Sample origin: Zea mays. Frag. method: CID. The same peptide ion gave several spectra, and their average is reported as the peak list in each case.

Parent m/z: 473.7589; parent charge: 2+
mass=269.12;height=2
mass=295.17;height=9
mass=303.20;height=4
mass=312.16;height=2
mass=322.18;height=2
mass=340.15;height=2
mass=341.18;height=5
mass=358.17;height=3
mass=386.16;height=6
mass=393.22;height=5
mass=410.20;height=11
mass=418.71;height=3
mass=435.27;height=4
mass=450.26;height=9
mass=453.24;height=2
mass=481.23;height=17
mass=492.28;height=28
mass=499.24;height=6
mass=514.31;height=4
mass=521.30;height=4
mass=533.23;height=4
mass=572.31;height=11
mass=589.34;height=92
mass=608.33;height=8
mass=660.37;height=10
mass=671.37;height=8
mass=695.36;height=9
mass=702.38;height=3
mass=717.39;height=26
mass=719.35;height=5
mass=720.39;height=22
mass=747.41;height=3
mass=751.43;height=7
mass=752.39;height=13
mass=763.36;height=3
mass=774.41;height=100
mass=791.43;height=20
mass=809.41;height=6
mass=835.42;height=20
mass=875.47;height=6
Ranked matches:
1) ATGGAPGIFR	near certain, 99%
Modifications: none
Molecular formula: C42H67N13O12
Bonds covered: 8 of 9
Explained peaks:
  322.18 y2
  435.27 y3
  492.28 y4
  589.34 y5
  295.17 y5 2+
  660.37 y6
  717.39 y7
  774.41 y8
  875.47 y9
  358.17 b5
  572.31 y5-NH3
  269.12 b4-H2O
  340.15 b5-H2O